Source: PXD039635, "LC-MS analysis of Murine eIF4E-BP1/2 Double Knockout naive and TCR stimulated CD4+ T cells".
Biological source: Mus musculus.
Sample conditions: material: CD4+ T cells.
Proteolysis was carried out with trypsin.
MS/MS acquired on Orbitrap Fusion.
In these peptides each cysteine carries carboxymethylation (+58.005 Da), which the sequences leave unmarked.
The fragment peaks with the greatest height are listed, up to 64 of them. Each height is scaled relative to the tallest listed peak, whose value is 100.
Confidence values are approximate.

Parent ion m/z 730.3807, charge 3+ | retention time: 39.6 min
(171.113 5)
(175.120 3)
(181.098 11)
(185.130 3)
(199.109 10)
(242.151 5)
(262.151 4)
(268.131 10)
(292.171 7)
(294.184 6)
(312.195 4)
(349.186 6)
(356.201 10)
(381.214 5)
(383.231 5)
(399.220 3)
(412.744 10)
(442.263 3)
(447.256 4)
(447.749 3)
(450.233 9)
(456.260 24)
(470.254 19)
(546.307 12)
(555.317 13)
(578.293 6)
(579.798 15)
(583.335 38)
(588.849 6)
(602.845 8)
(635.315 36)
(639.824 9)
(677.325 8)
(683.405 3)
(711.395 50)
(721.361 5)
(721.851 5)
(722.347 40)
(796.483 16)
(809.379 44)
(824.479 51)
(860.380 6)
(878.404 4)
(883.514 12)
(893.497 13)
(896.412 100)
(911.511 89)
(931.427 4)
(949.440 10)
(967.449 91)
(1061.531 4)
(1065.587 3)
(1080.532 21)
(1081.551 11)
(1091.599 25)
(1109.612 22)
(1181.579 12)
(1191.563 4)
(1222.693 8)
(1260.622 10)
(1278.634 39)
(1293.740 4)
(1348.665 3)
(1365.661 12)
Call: RNQAIQISPTIASSSGQTSSR (very high)
Elemental formula: C88H153N31O34
Intensity explained: 89%
Cleavages seen: 17 of 20
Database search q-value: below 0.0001
Precursor neutral mass: 2188.120 Da
Ion assignments:
(171.113 5) "int(PT-CO)"
(175.120 3) "y1"
(181.098 11) "int(PT-H2O)"
(185.130 3) "int(AI)"
(199.109 10) "int(PT)"
(242.151 5) "int(IQ)"
(262.151 4) "y2"
(268.131 10) "unassigned"
(292.171 7) "b5(2+)"
(294.184 6) "int(PTI-H2O)"
(312.195 4) "int(PTI)"
(349.186 6) "y3"
(356.201 10) "b6(2+)"
(381.214 5) "unassigned"
(383.231 5) "int(PTIA)"
(399.220 3) "unassigned"
(412.744 10) "b7(2+)"
(442.263 3) "unassigned"
(447.256 4) "b8-H2O(2+)"
(447.749 3) "b8-NH3(2+)"
(450.233 9) "y4"
(456.260 24) "b8(2+)"
(470.254 19) "b4"
(546.307 12) "b10-H2O(2+)"
(555.317 13) "unassigned"
(578.293 6) "y5"
(579.798 15) "unassigned"
(583.335 38) "b5"
(588.849 6) "unassigned"
(602.845 8) "b11-H2O(2+)"
(635.315 36) "y6"
(639.824 9) "y13(2+)"
(677.325 8) "unassigned"
(683.405 3) "unassigned"
(711.395 50) "b6"
(721.361 5) "unassigned"
(721.851 5) "unassigned"
(722.347 40) "y7"
(796.483 16) "a7"
(809.379 44) "y8"
(824.479 51) "b7"
(860.380 6) "unassigned"
(878.404 4) "y9-H2O"
(883.514 12) "a8"
(893.497 13) "b8-H2O"
(896.412 100) "y9"
(911.511 89) "b8"
(931.427 4) "unassigned"
(949.440 10) "y10-H2O"
(967.449 91) "y10"
(1061.531 4) "unassigned"
(1065.587 3) "unassigned"
(1080.532 21) "y11"
(1081.551 11) "unassigned"
(1091.599 25) "b10-H2O"
(1109.612 22) "b10"
(1181.579 12) "y12"
(1191.563 4) "unassigned"
(1222.693 8) "b11"
(1260.622 10) "y13-H2O"
(1278.634 39) "y13"
(1293.740 4) "b12"
(1348.665 3) "unassigned"
(1365.661 12) "y14"